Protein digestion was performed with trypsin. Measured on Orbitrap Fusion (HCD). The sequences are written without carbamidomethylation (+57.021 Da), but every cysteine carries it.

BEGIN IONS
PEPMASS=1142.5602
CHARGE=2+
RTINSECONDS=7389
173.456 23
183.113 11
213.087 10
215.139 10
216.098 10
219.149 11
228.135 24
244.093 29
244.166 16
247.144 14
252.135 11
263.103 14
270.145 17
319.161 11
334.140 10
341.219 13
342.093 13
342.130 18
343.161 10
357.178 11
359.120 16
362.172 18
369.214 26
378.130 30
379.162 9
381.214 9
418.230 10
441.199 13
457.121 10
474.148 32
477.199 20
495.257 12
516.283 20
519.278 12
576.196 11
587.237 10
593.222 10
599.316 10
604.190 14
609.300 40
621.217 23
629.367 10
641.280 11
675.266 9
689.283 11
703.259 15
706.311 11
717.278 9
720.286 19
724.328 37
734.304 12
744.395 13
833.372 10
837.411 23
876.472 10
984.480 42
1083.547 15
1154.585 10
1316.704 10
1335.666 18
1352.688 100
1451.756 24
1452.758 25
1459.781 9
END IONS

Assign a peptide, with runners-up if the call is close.
INEDDFVVPTAVFLDNNFSK
How sure: 0.99

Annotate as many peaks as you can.
228.135: b2, 252.135: internal-PTA-H2O, 270.145: internal-PTA, 343.161: internal-LDN, 357.178: b3, 359.120: internal-NED, 362.172: internal-DFV, 369.214: internal-VPTA, 378.130: internal-DDF, 381.214: y3, 474.148: internal-NEDD, 477.199: internal-DDFV, 495.257: y4, 516.283: internal-PTAVF, 587.237: b5, 609.300: y5, 629.367: internal-PTAVFL, 706.311: y6-H2O, 717.278: b6-NH3, 724.328: y6, 734.304: b6, 833.372: b7, 837.411: y7, 984.480: y8, 1083.547: y9, 1154.585: y10, 1335.666: y12-NH3, 1352.688: y12, 1451.756: y13, 1452.758: y13 13C

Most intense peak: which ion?
That peak, m/z 1352.688, is y12: the last 12 residues (PTAVFLDNNFSK), charge 1+.

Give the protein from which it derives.
Thioredoxin family protein (HMPREF0397_0930, D5RCJ5), residues 103 to 122.

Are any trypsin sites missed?
Zero missed sites.